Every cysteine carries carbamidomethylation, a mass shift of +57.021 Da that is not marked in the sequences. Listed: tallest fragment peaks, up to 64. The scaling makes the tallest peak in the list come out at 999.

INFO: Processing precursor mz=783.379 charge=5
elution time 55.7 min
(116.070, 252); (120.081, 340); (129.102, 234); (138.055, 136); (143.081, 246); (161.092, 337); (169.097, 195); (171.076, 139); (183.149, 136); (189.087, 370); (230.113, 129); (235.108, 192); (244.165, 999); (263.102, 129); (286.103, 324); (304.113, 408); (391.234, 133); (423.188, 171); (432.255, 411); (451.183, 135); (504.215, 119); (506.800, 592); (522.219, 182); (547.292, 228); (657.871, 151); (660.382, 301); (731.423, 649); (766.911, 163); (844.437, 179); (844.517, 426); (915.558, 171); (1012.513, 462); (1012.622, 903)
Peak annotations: 120.081 imm(F) | 129.102 y1-H2O | 161.092 a2 | 171.076 b2-H2O | 189.087 b2 | 286.103 b3-H2O | 304.113 b3 | 423.188 a4 | 432.255 y3 | 451.183 b4 | 504.215 b5-H2O | 522.219 b5
Match: STDFAPIKEDFGQEKKTDDVEAM[+15.9949]SSQPALALDERK
Confidence: low
Measured neutral mass: 3911.859 Da

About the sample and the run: Material from Homo sapiens was analysed. Sample details: clinical group: histologically normal; time: adult; material: frontal cortex; extract: basic reversed-phase peptide fractionation; method: basic reversed-phase fractionation, LTQ Orbitrap Elite; fraction: 23. Peptides were generated by digestion with trypsin. Method used for fragmentation: HCD.